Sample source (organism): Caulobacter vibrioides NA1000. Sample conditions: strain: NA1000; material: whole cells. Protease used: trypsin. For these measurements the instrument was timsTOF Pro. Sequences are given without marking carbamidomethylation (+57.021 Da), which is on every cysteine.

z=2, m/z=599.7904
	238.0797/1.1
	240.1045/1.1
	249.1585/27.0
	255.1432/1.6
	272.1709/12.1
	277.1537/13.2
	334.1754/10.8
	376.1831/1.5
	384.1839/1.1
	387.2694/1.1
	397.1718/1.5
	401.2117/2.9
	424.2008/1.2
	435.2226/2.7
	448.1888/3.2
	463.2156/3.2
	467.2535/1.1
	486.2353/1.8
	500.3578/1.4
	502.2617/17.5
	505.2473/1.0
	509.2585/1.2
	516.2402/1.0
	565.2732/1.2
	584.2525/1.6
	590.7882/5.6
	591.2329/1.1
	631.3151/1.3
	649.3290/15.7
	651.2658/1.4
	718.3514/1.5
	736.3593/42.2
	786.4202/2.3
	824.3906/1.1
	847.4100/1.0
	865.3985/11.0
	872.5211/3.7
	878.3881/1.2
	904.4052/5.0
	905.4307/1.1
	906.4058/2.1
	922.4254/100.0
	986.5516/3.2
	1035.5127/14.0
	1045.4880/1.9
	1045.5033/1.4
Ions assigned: 272.1709 = y2, 401.2117 = y3, 502.2617 = y4, 649.3290 = y5, 736.3593 = y6, 865.3985 = y7, 922.4254 = y8, 1035.5127 = y9, 277.1537 = b2, 334.1754 = b3, 463.2156 = b4, 255.1432 = y2-NH3, 384.1839 = y3-NH3, 631.3151 = y5-H2O, 718.3514 = y6-H2O, 424.2008 = y7-H2O(2+), 904.4052 = y8-H2O, 509.2585 = y9-H2O(2+), 249.1585 = a2, 435.2226 = a4, 590.7882 = prec-H2O(2+)
Potential peptides:
* YLGESFTEPR, very high, 99%
Modified residues: none
Precursor error: -0.3 ppm
Share of listed intensity explained: 88%
Cleavages seen: 8 of 9
Protein's organism: Caulobacter vibrioides
Precursor neutral mass: 1197.566 Da
Peptide ends: one end was not made by the enzyme
Stretches of unproven order: P9-R10